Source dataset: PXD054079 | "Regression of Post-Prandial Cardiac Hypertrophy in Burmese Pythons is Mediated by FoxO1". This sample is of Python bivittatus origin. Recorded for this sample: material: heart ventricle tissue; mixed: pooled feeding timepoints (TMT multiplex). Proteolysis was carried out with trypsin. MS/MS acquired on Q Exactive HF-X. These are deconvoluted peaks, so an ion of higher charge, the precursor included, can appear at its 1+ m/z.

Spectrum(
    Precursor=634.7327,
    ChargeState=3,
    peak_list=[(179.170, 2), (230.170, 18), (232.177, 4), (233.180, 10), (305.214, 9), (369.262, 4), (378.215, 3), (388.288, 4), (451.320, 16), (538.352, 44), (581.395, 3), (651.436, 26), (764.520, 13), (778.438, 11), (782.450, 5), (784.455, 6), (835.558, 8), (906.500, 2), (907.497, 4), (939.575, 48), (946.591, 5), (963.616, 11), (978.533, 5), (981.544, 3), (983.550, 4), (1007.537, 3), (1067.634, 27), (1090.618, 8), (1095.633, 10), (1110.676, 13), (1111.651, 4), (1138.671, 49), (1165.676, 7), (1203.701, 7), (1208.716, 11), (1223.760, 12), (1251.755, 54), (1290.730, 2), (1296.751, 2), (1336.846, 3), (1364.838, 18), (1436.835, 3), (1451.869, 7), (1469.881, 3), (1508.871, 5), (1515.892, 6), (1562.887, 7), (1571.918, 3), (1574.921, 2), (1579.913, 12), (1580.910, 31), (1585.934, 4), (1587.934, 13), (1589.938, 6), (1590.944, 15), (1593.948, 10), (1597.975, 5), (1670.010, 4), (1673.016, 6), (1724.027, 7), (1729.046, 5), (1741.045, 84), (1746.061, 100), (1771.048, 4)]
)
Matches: {"[+304.2071]-K[+304.2071]SDQALISK[+304.2071]": 0.99}
Monoisotopic mass: 1901.1767 Da | Error: -0.3 ppm | Explained intensity: 44% | Bonds covered: 7 of 8 | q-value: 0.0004 | From protein: Protein ADP-ribosylarginine hydrolase-like protein 1 isoform X1 (ADPRHL1, A0A9F5MPV3) | Position in protein: 945-953 | Measured neutral mass: 1901.176 Da
Matched peaks: 305.214 = tag ion | 369.262 = b1^2 | 451.320 = y1 | 538.352 = y2 | 651.436 = y3 | 764.520 = y4 | 835.558 = y5 | 939.575 = b3 | 946.591 = y6-NH3 | 963.616 = y6 | 1067.634 = b4 | 1110.676 = a5 | 1138.671 = b5 | 1165.676 = y8 | 1223.760 = a6 | 1251.755 = b6 | 1336.846 = a7 | 1364.838 = b7 | 1451.869 = b8